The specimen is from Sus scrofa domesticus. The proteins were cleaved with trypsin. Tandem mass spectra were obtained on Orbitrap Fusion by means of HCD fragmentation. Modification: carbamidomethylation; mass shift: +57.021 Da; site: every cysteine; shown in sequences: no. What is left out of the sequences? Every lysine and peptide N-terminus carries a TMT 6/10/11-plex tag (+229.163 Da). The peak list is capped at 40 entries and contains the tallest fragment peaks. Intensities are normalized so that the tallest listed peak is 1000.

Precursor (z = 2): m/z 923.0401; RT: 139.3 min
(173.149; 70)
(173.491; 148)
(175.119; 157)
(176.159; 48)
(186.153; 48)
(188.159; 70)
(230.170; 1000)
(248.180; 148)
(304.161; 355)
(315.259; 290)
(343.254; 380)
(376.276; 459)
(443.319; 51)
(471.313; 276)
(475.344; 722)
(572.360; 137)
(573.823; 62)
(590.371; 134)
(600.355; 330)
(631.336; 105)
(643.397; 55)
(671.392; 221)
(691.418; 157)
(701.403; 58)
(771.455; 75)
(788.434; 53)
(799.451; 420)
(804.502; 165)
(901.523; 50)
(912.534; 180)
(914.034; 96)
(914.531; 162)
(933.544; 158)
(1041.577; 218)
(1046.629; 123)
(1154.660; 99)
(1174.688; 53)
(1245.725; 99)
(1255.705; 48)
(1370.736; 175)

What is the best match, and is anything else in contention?
LQEAQLELTDVK 99%

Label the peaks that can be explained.
376.276: y1 +K
475.344: y2 +V
590.371: y3 +D
691.418: y4 +T
804.502: y5 +L
933.544: y6 +E
1046.629: y7 +L
1174.688: y8 +Q
1245.725: y9 +A
343.254: b1 +L
471.313: b2 +Q
600.355: b3 +E
671.392: b4 +A
799.451: b5 +Q
912.534: b6 +L
1041.577: b7 +E
1154.660: b8 +L
1255.705: b9 +T
1370.736: b10 +D
315.259: a1
443.319: a2
572.360: a3
643.397: a4
771.455: a5
914.034: prec-H2O(2+)
914.531: prec-NH3(2+)
230.170: cleaved tag

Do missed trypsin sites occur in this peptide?
No, none.

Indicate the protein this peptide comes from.
Protein phosphatase 1 regulatory subunit (PPP1R12B, A0A8W4FBB2), residues 932 to 943; number of other genes with the same peptide: 10.